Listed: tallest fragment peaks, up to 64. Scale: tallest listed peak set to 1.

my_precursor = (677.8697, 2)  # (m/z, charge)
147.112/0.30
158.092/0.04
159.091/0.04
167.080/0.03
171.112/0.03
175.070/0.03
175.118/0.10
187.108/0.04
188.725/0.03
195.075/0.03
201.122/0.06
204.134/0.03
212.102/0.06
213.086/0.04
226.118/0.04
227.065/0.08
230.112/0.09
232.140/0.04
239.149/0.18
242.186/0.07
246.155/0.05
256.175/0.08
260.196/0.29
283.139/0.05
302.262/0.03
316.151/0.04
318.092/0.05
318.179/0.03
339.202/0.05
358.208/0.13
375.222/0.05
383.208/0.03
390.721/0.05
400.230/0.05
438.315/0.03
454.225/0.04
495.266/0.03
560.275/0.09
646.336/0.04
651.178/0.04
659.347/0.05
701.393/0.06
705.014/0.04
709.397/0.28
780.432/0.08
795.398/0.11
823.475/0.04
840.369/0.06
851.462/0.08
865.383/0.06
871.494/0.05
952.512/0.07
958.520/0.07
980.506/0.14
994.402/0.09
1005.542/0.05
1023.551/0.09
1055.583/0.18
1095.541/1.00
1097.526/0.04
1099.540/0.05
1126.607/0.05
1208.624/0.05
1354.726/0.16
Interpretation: VRPLQDAAEDLK
Match confidence: almost certain
Could also be: n/a
Formula: C58H99N17O20
Share of listed intensity explained: 55%
Cleavages seen: 7 of 11
Source protein: E3 ubiquitin-protein ligase TRIM11 (TRIM11, Q96F44)
Position in protein: 125-136
Organism: Homo sapiens
Ions assigned: 147.112 (y1+), 239.149 (b2-NH3+), 242.186 (y2-H2O+), 256.175 (b2+), 260.196 (y2+), 339.202 (int. PLQ), 375.222 (y3+), 390.721 (b7++), 454.225 (int. PLQD), 646.336 (y6+), 709.397 (b6+), 780.432 (b7+), 823.475 (a8+), 851.462 (b8+), 952.512 (a9+), 980.506 (b9+), 1095.541 (b10+), 1208.624 (b11+), 1354.726 (precursor+)

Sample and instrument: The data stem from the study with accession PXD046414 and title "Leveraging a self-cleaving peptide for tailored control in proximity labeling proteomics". The analysed material came from Homo sapiens. Recorded for this sample: material: cells; extract: streptavidin pull-down of biotinylated proteins. The proteins underwent trypsin digestion. The mass spectrometer used for acquisition was Q Exactive HF. The software merged each recognised isotope cluster into one peak at charge 1.